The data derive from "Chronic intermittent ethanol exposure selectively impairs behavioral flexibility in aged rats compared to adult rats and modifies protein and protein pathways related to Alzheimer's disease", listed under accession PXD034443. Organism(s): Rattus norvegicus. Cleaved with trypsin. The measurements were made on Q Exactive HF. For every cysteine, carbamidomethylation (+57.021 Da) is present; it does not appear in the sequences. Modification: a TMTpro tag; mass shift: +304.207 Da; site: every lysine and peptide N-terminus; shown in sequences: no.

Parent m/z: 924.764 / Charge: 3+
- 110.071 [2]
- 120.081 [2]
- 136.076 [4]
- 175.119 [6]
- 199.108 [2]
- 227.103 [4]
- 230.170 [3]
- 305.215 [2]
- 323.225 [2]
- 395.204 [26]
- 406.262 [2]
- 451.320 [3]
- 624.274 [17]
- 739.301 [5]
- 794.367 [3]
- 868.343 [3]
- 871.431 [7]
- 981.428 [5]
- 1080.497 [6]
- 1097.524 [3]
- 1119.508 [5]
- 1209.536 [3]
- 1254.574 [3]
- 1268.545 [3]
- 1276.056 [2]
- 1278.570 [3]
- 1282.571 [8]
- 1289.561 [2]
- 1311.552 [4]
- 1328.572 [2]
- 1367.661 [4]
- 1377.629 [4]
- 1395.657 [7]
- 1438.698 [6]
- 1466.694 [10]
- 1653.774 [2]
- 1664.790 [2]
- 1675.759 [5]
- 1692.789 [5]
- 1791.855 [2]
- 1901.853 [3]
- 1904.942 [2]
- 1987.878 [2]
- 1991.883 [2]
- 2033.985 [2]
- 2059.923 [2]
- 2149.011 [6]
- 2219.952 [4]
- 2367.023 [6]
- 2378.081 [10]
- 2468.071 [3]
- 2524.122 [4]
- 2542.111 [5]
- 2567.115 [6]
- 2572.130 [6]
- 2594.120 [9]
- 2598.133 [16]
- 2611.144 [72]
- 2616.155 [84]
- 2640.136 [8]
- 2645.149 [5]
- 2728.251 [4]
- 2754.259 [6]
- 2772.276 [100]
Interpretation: TFCGTPEYLAPEVLEDNDYGR + a sodium ion in place of a proton (+21.982 Da) (site open) (0.90)
Observed mass: 2771.270 Da
What each peak is:
Imm-F 120.081
Imm-Y 136.076
y1 175.119
cleaved tag 305.215
y3 395.204
b1 406.262
y5 624.274
y6 739.301
y7 868.343
b5 871.431
y8 981.428
y9 1080.497
b7 1119.508
y10 1209.536
a8 1254.574
b8 1282.571
y11-17 1289.561
a9 1367.661
y12 1377.629
b9 1395.657
a10 1438.698
b10 1466.694
y14 1653.774
a12 1664.790
b12 1692.789
b13 1791.855
y16 1901.853
b14 1904.942
b15 2033.985
y18 2059.923
b16 2149.011
y19 2219.952
y20 2367.023
b18 2378.081
b19-17 2524.122
p 2772.276